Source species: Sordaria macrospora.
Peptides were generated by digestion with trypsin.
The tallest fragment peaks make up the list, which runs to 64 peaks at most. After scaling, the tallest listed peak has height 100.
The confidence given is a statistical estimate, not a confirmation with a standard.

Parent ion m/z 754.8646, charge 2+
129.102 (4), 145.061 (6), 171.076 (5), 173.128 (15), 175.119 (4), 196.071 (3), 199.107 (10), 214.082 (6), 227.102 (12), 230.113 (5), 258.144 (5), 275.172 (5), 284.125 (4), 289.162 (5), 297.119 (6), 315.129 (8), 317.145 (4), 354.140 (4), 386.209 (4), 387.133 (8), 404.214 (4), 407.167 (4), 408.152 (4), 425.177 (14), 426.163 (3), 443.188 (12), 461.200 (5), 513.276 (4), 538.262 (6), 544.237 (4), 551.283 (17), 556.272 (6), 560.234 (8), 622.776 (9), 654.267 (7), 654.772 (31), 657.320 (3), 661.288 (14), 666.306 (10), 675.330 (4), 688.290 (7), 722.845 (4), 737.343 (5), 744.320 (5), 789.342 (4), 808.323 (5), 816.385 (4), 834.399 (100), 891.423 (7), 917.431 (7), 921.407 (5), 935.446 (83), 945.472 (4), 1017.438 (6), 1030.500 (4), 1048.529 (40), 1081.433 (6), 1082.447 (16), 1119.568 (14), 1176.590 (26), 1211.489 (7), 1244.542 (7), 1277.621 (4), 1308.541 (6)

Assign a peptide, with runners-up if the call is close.
GSSTGAITPADFEQK (99%)

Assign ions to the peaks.
y2 (275.172); y3 (404.214); y4 (551.283); y5 (666.306); y6 (737.343); y7 (834.399); y8 (935.446); y9 (1048.529); y10 (1119.568); y11 (1176.590); b2 (145.061); b6 (461.200); b8 (675.330); y1-H2O (129.102); y2-NH3 (258.144); y7-H2O (816.385); y8-H2O (917.431); b3-H2O (214.082); b4-H2O (315.129); b6-H2O (443.188); b7-H2O (556.272); b8-H2O (657.320); int TP (199.107); int TGA (230.113); int PAD (284.125); int STGA (317.145); int PADFE (560.234); int PADFEQ (688.290)